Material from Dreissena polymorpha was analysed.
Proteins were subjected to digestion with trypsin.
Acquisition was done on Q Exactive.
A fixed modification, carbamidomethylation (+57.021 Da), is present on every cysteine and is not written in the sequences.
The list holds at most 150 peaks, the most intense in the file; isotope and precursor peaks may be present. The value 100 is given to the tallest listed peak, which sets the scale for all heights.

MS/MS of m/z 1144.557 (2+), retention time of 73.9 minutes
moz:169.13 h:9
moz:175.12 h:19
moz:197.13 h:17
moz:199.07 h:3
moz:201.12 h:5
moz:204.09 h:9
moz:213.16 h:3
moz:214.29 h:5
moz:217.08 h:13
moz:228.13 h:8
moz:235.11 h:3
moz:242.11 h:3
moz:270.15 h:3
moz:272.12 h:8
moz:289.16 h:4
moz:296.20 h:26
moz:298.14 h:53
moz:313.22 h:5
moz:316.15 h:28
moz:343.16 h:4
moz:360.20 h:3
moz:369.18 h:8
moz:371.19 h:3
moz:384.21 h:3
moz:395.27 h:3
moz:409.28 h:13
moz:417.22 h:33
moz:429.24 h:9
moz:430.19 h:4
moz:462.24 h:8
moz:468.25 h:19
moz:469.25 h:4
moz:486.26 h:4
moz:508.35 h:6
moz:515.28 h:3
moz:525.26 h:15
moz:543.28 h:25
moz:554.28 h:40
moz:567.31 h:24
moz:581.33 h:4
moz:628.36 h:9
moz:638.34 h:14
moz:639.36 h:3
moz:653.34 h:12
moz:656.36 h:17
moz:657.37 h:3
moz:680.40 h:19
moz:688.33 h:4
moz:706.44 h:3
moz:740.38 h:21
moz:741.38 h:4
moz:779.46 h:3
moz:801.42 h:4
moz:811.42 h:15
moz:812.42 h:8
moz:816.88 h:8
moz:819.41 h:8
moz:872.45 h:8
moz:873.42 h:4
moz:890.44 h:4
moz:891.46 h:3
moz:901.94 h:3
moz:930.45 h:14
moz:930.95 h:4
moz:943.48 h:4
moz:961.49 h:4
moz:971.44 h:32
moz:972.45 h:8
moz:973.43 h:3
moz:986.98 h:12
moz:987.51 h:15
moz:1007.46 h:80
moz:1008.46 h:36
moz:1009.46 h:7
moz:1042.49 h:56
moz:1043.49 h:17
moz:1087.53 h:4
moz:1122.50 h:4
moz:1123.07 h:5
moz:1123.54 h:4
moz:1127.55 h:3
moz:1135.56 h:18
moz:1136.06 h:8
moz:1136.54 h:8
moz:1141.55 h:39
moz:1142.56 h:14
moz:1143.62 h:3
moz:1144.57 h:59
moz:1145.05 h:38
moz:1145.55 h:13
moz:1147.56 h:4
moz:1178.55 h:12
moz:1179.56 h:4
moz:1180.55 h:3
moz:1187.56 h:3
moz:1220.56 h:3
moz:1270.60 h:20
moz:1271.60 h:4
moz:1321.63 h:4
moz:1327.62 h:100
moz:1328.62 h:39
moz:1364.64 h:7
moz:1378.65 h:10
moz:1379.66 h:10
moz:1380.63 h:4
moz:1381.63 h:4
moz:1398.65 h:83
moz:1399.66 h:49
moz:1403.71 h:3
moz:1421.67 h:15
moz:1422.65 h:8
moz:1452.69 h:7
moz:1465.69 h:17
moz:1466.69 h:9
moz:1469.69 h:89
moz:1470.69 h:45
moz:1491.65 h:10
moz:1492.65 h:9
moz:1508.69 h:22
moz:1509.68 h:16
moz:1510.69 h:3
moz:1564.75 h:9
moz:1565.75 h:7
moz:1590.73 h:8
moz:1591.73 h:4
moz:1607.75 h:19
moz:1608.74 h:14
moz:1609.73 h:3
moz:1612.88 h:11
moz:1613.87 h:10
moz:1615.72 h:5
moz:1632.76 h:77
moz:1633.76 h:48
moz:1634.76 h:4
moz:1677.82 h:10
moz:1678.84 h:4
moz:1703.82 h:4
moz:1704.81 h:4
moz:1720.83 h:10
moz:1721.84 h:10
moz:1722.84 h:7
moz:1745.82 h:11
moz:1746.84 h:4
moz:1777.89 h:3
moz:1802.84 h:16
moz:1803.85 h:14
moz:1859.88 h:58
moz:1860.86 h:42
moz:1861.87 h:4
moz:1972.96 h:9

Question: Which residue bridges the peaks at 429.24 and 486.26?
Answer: Subtraction gives 57.02, which matches the residue mass of glycine (G) (57.02).

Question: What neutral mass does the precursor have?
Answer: 2287.099 Da, the result of (m/z minus 1.00728) times 2.

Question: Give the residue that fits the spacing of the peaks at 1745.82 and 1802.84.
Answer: Observed difference: 57.02. Matching residue: glycine (G). Residue mass: 57.02.

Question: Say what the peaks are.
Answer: 175.12 y1, 289.16 y2, 360.20 y3, 417.22 y4, 554.28 y5, 653.34 y6, 740.38 y7, 811.42 y8, 971.44 y9, 1042.49 y10, 1141.55 y11, 1270.60 y12, 1327.62 y13, 1398.65 y14, 1469.69 y15, 1632.76 y16, 816.88 y16++, 1745.82 y17, 873.42 y17++, 1802.84 y18, 901.94 y18++, 1859.88 y19, 930.45 y19++, 1972.96 y20, 986.98 y20++, 217.08 b2, 316.15 b3, 429.24 b4, 486.26 b5, 543.28 b6, 656.36 b7, 819.41 b8, 961.49 b10, 1147.56 b12, 1123.54 y11-H2O, 1380.63 y14-H2O, 1381.63 y14-NH3, 1615.72 y16-NH3, 199.07 b2-H2O, 298.14 b3-H2O, 468.25 b5-H2O, 525.26 b6-H2O, 638.34 b7-H2O, 801.42 b8-H2O, 872.45 b9-H2O, 943.48 b10-H2O, 515.28 a6, 1135.56 prec-H2O++, 201.12 TV internal, 213.16 VI internal, 228.13 IGG internal, 235.11 YA internal, 657.37 b7 13C, 741.38 y7 13C, 812.42 y8 13C, 930.95 y19++ 13C, 972.45 y9 13C, 1043.49 y10 13C, 1136.06 prec-H2O++ 13C, 1142.56 y11 13C, 1271.60 y12 13C, 1328.62 y13 13C, 1399.66 y14 13C, 1470.69 y15 13C, 1633.76 y16 13C, 1634.76 y16 13C2, 1803.85 y18 13C

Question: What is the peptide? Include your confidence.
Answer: DTVIGGLYAAGEVACASVHGANR, very strong, 99%